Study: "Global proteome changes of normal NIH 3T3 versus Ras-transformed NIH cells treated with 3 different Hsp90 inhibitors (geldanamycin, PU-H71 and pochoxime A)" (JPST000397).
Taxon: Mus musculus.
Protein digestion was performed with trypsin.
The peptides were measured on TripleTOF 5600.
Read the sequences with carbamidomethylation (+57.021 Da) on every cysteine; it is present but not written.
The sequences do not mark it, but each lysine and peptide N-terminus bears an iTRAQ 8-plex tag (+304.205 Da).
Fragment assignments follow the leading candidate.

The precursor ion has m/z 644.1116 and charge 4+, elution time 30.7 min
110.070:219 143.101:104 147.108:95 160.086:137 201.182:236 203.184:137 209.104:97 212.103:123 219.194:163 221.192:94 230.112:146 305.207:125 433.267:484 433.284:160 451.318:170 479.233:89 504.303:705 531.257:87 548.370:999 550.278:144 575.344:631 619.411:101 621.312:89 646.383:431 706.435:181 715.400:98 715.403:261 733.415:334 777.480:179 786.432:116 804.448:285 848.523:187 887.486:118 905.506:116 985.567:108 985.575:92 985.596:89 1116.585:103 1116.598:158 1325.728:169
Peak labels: 110.070 imm. H | 209.104 int(HA) | 212.103 int(TQ-H2O) | 230.112 int(TQ) | 433.267 b1 | 451.318 y1 | 504.303 b2 | 548.370 y2 | 575.344 b3 | 619.411 y3 | 646.383 b4 | 706.435 y4 | 715.403 b5-H2O | 733.415 b5 | 777.480 y5 | 786.432 b6-H2O | 804.448 b6 | 848.523 y6 | 887.486 b7-H2O | 905.506 b7 | 985.575 y7 | 1116.598 b9-H2O
ID: QAAASATQTIAAAQHAASAPK
Confidence: 0.99
Not ruled out: none found
Modifications: only the fixed ones | Molecular formula: C96[13C]14H185N33[15N]2O35 | Monoisotopic mass: 2572.4183 Da | Precursor error: -0.4 ppm | Bonds covered: 14 of 20 | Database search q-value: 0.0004 | Neutral mass: 2572.417 Da | Residues the ladder does not order: Q8-Q14